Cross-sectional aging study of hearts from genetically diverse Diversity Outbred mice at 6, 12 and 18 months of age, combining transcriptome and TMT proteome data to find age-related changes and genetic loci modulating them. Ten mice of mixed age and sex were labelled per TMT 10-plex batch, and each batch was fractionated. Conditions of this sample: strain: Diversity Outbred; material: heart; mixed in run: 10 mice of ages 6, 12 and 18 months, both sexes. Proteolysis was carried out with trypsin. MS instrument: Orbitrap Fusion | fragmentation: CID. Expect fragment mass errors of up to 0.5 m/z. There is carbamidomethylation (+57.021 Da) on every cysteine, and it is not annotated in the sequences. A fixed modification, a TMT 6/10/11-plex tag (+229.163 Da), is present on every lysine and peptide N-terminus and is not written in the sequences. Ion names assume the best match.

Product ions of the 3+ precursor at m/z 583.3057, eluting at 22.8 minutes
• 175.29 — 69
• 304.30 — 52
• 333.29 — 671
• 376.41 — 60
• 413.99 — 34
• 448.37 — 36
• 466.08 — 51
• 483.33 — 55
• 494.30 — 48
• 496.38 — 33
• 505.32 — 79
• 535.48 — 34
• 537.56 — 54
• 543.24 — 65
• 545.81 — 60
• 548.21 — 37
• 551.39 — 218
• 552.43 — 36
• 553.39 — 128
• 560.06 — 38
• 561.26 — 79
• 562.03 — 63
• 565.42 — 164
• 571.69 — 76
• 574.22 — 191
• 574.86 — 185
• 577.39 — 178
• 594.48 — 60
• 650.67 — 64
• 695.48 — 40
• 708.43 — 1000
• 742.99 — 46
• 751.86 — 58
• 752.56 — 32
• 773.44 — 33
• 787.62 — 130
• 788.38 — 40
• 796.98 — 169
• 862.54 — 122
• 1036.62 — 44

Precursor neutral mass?
Multiplying (m/z − 1.00728) by 3 gives a neutral mass of 1746.895 Da.

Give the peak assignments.
y1	175.29
y3	333.29
b2-NH3	483.33
b8++	537.56
y5	561.26
prec-H2O+++	577.39
b9++	594.48
b4-NH3	695.48
b11++	708.43
b12-H2O++	742.99
b12++	751.86
b13++	787.62
y10	1036.62

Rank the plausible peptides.
NRVIGSGCNLDSAR 99%

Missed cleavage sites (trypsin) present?
1 altogether: after R2.

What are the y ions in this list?
y1, y3, y5 and y10.

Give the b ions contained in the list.
b8, b9, b11, b12 and b13.